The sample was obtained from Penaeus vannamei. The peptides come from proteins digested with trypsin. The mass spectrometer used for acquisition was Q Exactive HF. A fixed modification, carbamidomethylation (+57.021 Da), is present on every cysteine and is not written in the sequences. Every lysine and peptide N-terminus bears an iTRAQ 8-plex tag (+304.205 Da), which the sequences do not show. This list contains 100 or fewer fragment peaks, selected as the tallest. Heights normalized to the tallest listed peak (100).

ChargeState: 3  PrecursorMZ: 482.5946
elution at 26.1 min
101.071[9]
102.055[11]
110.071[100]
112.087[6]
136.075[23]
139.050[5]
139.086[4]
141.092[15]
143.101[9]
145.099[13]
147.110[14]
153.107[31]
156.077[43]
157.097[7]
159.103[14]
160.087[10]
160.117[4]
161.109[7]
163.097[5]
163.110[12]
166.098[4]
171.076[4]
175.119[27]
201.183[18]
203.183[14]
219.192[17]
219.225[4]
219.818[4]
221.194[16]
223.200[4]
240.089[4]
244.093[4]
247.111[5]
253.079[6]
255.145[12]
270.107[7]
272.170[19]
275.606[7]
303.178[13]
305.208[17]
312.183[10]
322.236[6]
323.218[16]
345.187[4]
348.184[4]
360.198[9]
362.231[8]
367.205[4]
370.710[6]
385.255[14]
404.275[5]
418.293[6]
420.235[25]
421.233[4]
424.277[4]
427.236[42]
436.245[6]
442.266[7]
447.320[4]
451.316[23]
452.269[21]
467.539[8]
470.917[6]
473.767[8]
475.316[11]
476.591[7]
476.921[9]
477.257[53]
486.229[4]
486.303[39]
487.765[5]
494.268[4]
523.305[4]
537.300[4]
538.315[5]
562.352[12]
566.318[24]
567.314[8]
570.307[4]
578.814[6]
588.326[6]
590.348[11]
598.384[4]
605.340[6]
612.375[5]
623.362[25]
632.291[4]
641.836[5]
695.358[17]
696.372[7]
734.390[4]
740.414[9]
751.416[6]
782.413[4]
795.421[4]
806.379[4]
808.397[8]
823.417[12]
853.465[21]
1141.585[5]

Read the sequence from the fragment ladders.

The precursor m/z of 482.5946 at charge 3+ translates to a neutral mass of 1444.762 Da.

From the C-terminus, the y series, with water plus one proton (19.018) as its origin:
y1 175.119: +156.101 = R
y2 272.170: +97.051 = P
y3 385.255: +113.085 = L/I
y4 486.303: +101.048 = T
y5 623.362: +137.059 = H
y6 751.416: +128.054 = Q
Interval from the last y ion to the full peptide (MH+): 694.35 = an unread stretch

b-ion series, N-terminus onward, starting at 1.007 (a proton):
b2 566.318: +565.311 = maybe F + N, after taking off the terminal +304.21; order not shown
b3 695.358: +129.040 = E
b4 823.417: +128.059 = Q

That gives (565.311 Da)EQHTLPR; these steps do not settle the rest. L stands for leucine or isoleucine, which have the same mass.

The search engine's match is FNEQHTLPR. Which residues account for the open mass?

The gap of 565.311 is [iTRAQ8plex]-FN, calculated 565.317.
Its calculated mass is 1444.773 Da, and the precursor gives 1444.762.

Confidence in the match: confident, 99%
Peak annotations:
imm. Q: 101.07
imm. E: 102.06
imm. H: 110.07
imm. R-NH3: 112.09
y1: 175.12
y2-NH3: 255.15
y2: 272.17
y5-H2O^2+: 303.18
y5^2+: 312.18
y6-H2O^2+: 367.21
y3: 385.26
precursor-H2O^3+: 476.59
precursor-NH3^3+: 476.92
y4: 486.30
b2: 566.32
b7-H2O^2+: 578.81
y5-H2O: 605.34
y5: 623.36
b3: 695.36
y6-NH3: 734.39
y6: 751.42
a4: 795.42
b4: 823.42